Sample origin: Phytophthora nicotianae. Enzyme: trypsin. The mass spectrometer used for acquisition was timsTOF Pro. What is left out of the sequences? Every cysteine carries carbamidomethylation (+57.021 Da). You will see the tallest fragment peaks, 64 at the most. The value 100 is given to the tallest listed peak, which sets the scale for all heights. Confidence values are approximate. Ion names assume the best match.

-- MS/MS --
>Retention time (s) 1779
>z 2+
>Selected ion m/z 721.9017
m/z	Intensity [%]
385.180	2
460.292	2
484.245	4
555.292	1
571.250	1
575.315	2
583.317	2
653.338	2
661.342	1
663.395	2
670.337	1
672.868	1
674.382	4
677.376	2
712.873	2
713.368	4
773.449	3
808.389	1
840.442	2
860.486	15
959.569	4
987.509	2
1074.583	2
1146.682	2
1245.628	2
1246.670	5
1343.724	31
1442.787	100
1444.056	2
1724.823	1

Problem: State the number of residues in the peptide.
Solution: It contains 14 residues.

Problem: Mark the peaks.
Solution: 460.292 is y4; 575.315 is y5; 674.382 is y6; 773.449 is y7; 860.486 is y8; 959.569 is y9; 1074.583 is y10; 1246.670 is y12; 1343.724 is y13; 484.245 is b5; 583.317 is b6; 670.337 is b7; 1442.787 is precursor

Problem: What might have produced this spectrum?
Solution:
1) VPTADVSVVDLTAR - 99%

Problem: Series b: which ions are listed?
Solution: b5, b6 and b7.

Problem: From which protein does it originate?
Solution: glyceraldehyde-3-phosphate dehydrogenase (phosphorylating) (AM587_10015140, A0A0W8BFY8), residues 502 to 515 (shared; other genes: 12).

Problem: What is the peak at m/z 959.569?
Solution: The annotation at m/z 959.569 is y9, which stands for the last 9 residues (VSVVDLTAR), charge 1+.